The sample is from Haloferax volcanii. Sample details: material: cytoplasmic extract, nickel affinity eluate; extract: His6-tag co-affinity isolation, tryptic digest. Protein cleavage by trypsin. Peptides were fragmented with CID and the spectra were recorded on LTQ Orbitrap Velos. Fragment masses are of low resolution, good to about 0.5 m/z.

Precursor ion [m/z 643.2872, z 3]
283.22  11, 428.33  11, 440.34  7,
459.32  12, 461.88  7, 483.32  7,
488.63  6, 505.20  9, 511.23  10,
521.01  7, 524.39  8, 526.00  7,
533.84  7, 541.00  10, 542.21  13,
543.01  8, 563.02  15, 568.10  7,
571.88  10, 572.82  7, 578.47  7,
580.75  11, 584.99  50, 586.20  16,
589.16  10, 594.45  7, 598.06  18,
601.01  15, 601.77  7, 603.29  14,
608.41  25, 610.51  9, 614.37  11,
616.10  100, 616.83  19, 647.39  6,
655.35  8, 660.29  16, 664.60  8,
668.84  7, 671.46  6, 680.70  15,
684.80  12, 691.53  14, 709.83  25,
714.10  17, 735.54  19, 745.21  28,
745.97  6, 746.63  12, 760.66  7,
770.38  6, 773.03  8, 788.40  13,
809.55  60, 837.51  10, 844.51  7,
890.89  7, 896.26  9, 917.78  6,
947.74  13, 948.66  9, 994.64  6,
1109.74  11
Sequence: M[+15.9949]YEAVYAHPDGESTVSR (99%)
PTMs: oxidation on M1; Monoisotopic mass: 1926.8418 Da; Precursor mass error: -1.0 ppm; Explained intensity: 25%; Bonds covered: 6 of 16; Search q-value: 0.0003; From protein: Ribonuclease P protein component 3 (rnp3, A0A8T5D078); Species: Haloferax volcanii; Observed mass: 1926.840 Da; Stretches of unproven order: E3-A4, V5-Y6, H8-D10, G11-R17
Labelled peaks: 283.22 (a2), 511.23 (b4), 578.47 (y11++), 594.45 (y16+++), 616.83 (b11-H2O++), 660.29 (y6-H2O or y12++), 709.83 (y13++), 735.54 (y7), 745.21 (y14++ or a6), 809.55 (y15++), 844.51 (b7), 890.89 (y16++)